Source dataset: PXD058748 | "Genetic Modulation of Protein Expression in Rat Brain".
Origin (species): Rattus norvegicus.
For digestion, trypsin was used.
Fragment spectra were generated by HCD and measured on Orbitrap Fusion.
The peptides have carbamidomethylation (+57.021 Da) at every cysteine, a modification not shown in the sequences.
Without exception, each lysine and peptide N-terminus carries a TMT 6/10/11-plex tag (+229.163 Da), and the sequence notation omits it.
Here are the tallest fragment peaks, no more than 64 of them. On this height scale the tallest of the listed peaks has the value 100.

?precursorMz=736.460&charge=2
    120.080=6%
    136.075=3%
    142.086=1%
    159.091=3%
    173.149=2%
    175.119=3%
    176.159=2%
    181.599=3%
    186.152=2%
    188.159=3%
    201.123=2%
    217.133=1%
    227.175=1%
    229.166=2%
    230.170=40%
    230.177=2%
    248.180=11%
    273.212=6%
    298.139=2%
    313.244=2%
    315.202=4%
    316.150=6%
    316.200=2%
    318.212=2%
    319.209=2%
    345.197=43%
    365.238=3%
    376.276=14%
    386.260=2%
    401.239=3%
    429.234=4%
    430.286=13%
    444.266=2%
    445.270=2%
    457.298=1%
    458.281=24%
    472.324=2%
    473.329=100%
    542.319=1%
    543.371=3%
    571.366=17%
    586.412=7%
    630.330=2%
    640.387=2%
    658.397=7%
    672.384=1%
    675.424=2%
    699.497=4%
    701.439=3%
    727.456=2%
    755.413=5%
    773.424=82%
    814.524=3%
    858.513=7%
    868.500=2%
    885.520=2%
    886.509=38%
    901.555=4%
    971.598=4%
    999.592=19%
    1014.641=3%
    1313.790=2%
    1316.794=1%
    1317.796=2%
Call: ILSDDIIPK - fair; alternatively ILSDDIPIK - speculative
Fragment matches (first sequence): 473.329 -> y(2); 773.424 -> b(5); 230.170 -> cleaved tag; 886.509 -> b(6); 999.592 -> b(7); 376.276 -> y(1); 586.412 -> y(3); 858.513 -> a(6); 658.397 -> b(4); 316.150 -> int LSD; 755.413 -> b(5)-H2O; 699.497 -> y(4); 971.598 -> a(7); 543.371 -> b(3); 814.524 -> y(5); 298.139 -> int LSD-H2O; 640.387 -> b(4)-H2O; 868.500 -> b(6)-H2O; 201.123 -> int LS; 727.456 -> prec-H2O(2+); 227.175 -> int II